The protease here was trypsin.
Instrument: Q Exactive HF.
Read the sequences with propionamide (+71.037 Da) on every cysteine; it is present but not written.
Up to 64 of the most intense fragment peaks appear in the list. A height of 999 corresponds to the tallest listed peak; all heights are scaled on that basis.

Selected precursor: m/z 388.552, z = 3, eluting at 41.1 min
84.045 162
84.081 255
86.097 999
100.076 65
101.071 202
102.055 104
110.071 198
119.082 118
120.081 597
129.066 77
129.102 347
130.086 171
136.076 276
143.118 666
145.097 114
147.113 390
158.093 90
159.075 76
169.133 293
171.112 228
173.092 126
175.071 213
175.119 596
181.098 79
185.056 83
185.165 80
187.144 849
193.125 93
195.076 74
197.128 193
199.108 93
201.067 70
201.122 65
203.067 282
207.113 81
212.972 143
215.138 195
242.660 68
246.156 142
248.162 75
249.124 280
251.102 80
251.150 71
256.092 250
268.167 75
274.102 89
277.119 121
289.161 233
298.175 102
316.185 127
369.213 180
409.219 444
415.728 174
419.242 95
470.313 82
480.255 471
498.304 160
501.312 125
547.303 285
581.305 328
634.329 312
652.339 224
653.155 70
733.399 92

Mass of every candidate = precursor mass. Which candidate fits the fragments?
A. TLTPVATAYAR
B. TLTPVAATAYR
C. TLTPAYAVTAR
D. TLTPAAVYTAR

Answer: A, TLTPVATAYAR. Matching the b and y ions to the spectrum gives 8 for A, 6 for B, 4 for C and 4 for D.

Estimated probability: 99%
Fragment ions:
  86.097 immonium L/I
  136.076 immonium Y
  143.118 internal VA-CO
  145.097 internal AT-CO
  158.093 y1-NH3
  171.112 internal VA
  173.092 internal AT
  175.119 y1
  181.098 internal TP-H2O
  187.144 a2
  197.128 b2-H2O
  199.108 internal TP
  215.138 b2
  246.156 y2
  268.167 internal PVA
  298.175 b3-H2O
  316.185 b3
  369.213 internal TPVA
  409.219 y3
  415.728 y8-H2O++
  480.255 y4
  581.305 y5
  634.329 y6-H2O
  652.339 y6
  733.399 y7-H2O